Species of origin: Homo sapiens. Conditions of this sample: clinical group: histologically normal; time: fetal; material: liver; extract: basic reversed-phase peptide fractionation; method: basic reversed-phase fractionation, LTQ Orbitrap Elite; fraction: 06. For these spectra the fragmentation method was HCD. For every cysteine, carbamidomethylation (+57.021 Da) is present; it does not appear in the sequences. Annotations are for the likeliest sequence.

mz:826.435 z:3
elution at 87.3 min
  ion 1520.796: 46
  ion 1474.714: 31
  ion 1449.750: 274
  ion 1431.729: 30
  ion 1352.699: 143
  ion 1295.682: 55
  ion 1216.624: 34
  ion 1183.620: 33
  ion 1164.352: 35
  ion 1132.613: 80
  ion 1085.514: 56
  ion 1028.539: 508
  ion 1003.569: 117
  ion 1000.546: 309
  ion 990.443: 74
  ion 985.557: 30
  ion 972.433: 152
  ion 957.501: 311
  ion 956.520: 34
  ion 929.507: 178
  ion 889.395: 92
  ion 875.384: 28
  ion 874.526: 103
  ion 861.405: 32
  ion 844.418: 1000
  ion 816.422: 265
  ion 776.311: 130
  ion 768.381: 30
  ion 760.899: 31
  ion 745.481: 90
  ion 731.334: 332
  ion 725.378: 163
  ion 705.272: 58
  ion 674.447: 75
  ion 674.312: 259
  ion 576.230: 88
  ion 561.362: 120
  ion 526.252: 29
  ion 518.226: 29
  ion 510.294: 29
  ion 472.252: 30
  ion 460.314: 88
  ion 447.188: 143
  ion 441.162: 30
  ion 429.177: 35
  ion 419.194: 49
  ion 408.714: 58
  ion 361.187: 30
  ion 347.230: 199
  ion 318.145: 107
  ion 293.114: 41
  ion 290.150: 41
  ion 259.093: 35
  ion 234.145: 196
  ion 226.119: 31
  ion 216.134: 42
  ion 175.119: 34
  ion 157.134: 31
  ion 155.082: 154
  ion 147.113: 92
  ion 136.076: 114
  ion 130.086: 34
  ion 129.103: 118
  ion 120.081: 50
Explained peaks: 844.418 = b_8 | 1028.539 = b_10 | 731.334 = b_7 | 957.501 = b_9 | 1000.546 = a_10 | 1449.750 = y_13 | 816.422 = a_8 | 674.312 = b_6 | 347.230 = y_3 | 234.145 = y_2 | 929.507 = a_9 | 725.378 = y_13 2+ | 155.082 = internal-PG | 1352.699 = y_12 | 447.188 = internal-PGYE | 561.362 = y_5 | 129.103 = y_1-H2O | 1003.569 = y_9 | 136.076 = Y immonium | 318.145 = internal-PGY | 874.526 = y_8 | 147.113 = y_1 | 745.481 = y_7 | 460.314 = y_4 | 576.230 = internal-PGYEE | 1132.613 = y_10 | 674.447 = y_6 | 705.272 = internal-PGYEEE | 1295.682 = y_11 | 1520.796 = y_14 | 216.134 = y_2-H2O | 293.114 = internal-YE | 259.093 = internal-EE | 130.086 = y_1-NH3 | 760.899 = y_14 2+ | 1474.714 = b_14 | 226.119 = internal-APG | 985.557 = y_9-H2O | 472.252 = b_4 | 1431.729 = y_13-H2O
Candidates, best first:
1) SREVSDGIIAPGYEEEALTILSK, firm, 99%
Chemical formula: C108H177N27O39
Theoretical neutral mass: 2476.2697 Da
Share of listed intensity explained: 84%
Bond coverage: 18 of 22
From protein: Bifunctional purine biosynthesis protein ATIC (ATIC, P31939)
Position in protein: 334-356
Protein's organism: Homo sapiens
Precursor neutral mass: 2476.283 Da
Stretches of unproven order: S1-V4, S5-D6